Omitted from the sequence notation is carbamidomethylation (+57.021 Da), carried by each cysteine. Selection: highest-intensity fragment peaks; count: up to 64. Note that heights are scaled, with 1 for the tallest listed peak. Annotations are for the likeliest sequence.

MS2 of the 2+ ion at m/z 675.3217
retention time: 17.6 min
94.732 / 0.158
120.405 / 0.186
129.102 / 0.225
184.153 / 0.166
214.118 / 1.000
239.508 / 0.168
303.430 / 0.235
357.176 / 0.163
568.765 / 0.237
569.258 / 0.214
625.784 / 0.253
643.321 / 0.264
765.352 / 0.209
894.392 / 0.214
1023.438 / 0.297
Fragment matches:
  765.35 y6
  894.39 y7 +E
  1023.44 y8 +E
  568.77 y9^2+ +L
  625.78 y10^2+ +N
  214.12 b2 +VN
  129.10 y1-H2O
  643.32 prec-CH4SO^2+
  357.18 int(NLE)
Match: VNLEENM(+15.99)KNDK (0.99)
Modifications: oxidation on M7
Elemental formula: C54H92N16O22S
Matched intensity: 72%
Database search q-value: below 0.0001
From protein: 2-cys peroxiredoxin (BATR1942_04875, A0ABM5LVR2)
Species: Bacillus atrophaeus

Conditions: The origin of the sample is Bacillus atrophaeus ATCC 9372. Recorded for this sample: strain: ATCC 9372; material: spores; extract: SDS-PAGE single band, trypsin digest. The sample was digested using trypsin. Spectra were acquired on Q Exactive HF.